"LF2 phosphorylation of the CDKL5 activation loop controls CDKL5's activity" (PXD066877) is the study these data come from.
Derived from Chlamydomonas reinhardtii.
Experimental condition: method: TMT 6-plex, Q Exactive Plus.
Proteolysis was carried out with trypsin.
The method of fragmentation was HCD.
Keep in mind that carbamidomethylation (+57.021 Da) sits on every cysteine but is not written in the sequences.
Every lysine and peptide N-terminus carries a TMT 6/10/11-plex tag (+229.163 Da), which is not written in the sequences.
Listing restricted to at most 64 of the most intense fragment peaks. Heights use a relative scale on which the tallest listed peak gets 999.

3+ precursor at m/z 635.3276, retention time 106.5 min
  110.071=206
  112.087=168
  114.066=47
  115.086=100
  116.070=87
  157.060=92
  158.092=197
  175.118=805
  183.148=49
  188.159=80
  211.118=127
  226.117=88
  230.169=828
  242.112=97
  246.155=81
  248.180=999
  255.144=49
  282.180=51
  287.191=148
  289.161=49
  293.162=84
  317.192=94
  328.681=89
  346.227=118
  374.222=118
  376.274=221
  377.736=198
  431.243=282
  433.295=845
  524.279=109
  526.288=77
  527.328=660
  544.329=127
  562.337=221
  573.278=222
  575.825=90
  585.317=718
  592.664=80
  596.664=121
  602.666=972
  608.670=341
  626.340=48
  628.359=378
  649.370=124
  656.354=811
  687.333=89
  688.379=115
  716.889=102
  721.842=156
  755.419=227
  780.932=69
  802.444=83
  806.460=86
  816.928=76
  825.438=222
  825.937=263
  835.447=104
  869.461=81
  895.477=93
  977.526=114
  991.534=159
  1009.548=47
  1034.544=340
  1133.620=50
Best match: GSGPGAVGGNS[Phospho]ARPLAAR
Assignment confidence: secure, 99%
Modified residues: phosphorylation on S11
Theoretical neutral mass: 1902.9628 Da
Precursor mass error: -1.0 ppm
Intensity explained: 54%
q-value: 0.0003
Order taken from the database: P4-G5, N10-S11, A12-R13, P14-L15
Identified fragments: y1 +R 175.118, y2 +A 246.155, y3 +A 317.192, y5 +PL 527.328, y7^2 +AR 377.736, b1 +G 287.191, b2 +S 374.222, b3 +G 431.243, b5 +PG 585.317, b6 +A 656.354, b7 +V 755.419, b9 +GG 869.461, y1-NH3 158.092, y11-H3PO4^2 526.288, y12-H3PO4^2 575.825, y15-H3PO4^2 688.379, y16-H3PO4^2 716.889, a2 346.227, a6 628.359, parent-H3PO4^3 602.666, PGA internal 226.117, SGP internal 242.112, PLA internal 282.180, R-NH3 immonium 112.087, whole tag 230.169